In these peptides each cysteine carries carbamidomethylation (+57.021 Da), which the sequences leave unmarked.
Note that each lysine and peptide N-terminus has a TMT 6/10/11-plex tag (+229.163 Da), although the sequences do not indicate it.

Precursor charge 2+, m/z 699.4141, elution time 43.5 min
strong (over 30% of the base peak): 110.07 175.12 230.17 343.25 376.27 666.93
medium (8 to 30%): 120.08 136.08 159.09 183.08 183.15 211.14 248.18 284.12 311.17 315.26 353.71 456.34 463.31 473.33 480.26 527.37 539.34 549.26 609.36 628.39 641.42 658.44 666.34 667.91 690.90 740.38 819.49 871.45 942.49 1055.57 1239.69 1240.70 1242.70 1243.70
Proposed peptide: LLANW(+31.99)YK
Probability: 0.90
Mass error: +1.2 ppm; Bonds covered: 6 of 6; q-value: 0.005; Neutral mass: 1396.814 Da; Order not shown by the fragments: none
Matched peaks:
m/z 230.17: whole tag
m/z 343.25: b1
m/z 376.27: y1
m/z 456.34: b2
m/z 315.26: a1
m/z 1055.57: y6
m/z 136.08: Imm-Y
m/z 942.49: y5
m/z 159.09: Imm-W
m/z 740.38: y3-NH3
m/z 527.37: b3
m/z 871.45: y4
m/z 690.90: precursor-NH3^2
m/z 539.34: y2
m/z 641.42: b4

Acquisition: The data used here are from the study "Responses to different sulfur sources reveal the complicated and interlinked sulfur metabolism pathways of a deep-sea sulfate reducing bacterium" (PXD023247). The biological material was derived from Oceanidesulfovibrio marinus. Recorded for this sample: run type: fraction series; strain: CS1; material: cells. Proteins were subjected to digestion with trypsin. Instrument and fragmentation method: Q Exactive Plus, HCD.